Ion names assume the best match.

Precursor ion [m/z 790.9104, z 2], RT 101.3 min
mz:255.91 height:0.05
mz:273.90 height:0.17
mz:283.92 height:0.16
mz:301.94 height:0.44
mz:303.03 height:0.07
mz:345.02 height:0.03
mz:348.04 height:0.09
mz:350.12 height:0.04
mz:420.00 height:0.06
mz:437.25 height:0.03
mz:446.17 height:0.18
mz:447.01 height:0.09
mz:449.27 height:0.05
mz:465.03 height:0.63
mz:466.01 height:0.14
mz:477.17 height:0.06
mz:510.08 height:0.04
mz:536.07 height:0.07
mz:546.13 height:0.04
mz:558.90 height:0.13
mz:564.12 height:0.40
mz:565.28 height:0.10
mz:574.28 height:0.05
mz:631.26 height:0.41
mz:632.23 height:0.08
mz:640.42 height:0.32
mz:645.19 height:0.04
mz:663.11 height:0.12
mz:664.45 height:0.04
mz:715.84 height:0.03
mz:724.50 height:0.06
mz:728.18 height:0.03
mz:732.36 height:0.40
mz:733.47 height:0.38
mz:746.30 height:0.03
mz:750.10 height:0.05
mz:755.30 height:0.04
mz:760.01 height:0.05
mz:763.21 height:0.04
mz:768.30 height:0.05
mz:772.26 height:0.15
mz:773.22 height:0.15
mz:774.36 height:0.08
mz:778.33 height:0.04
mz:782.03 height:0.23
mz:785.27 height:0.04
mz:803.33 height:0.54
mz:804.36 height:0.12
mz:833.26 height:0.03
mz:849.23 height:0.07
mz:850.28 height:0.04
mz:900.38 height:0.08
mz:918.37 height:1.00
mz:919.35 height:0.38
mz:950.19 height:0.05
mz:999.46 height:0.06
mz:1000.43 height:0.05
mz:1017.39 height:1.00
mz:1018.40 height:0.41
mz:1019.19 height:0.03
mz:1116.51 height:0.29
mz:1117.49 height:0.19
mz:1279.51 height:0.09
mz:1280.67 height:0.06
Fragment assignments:
345.02 → y3
446.17 → y4
574.28 → y5
631.26 → y6
732.36 → y7
803.33 → y8
918.37 → y9
1017.39 → y10
1116.51 → y11
558.90 → y11++
1279.51 → y12
640.42 → y12++
301.94 → b2
465.03 → b3
564.12 → b4
663.11 → b5
778.33 → b6
849.23 → b7
950.19 → b8
785.27 → y8-H2O
900.38 → y9-H2O
999.46 → y10-H2O
283.92 → b2-H2O
546.13 → b4-H2O
645.19 → b5-H2O
273.90 → a2
536.07 → a4
782.03 → precursor-H2O++
466.01 → b3 iso1
565.28 → b4 iso1
632.23 → y6 iso1
804.36 → y8 iso1
850.28 → b7 iso1
919.35 → y9 iso1
1018.40 → y10 iso1
1117.49 → y11 iso1
1280.67 → y12 iso1
Likeliest peptide: DWYVVDATGKTLGR
ID confidence: almost certain, 99%
Modifications: none; Chemical formula: C71H109N19O22; Precursor error: +4.3 ppm; Backbone bonds with an ion: 10 of 13; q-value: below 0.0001; Stretches of unproven order: D1-W2, L12-R14

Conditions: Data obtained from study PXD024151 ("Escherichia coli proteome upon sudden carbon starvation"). Taxon: Escherichia coli. Experimental condition: material: cells. Proteins were digested with trypsin. Instrument: LTQ Orbitrap Elite; fragmentation: CID. Fragments were measured at unit resolution, so match them within 0.5 m/z.